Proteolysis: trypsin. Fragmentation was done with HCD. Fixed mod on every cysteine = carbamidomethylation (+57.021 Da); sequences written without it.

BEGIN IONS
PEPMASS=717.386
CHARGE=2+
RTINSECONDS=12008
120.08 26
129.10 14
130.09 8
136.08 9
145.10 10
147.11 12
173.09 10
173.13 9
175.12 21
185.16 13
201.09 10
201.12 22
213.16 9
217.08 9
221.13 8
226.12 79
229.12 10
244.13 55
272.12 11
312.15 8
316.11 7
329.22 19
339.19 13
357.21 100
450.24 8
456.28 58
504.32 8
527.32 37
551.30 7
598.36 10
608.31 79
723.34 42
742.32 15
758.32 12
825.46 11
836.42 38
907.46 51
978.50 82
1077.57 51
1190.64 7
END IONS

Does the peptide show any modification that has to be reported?
Yes, it is modified: carbamylation on the N-terminus.

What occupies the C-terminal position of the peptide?
It is arginine (R).

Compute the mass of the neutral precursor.
Result 1432.757 Da; calc: (m/z − 1.00728) × 2.

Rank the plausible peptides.
(carb)-TVIVAALDGTFQR (prob. 0.99)

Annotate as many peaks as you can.
imm(F) 120.08, y1 175.12, internal VI-CO 185.16, internal LD-CO 201.12, internal VI 213.16, b2-H2O 226.12, internal LD 229.12, b2 244.13, a3 329.22, b3 357.21, y3 450.24, b4 456.28, b5 527.32, y4 551.30, b6 598.36, y5 608.31, y6 723.34, y7 836.42, y8 907.46, y9 978.50, y10 1077.57, y11 1190.64

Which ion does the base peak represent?
The identity of the m/z 357.21 peak is b3: the first 3 residues (TVI), charge 1+.

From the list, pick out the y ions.
y1, y3, y4, y5, y6, y7, y8, y9, y10 and y11.

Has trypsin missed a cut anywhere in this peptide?
The peptide contains none.

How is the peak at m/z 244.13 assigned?
The ion b2 gives the peak at m/z 244.13; it corresponds to the first 2 residues (TV), charge 1+.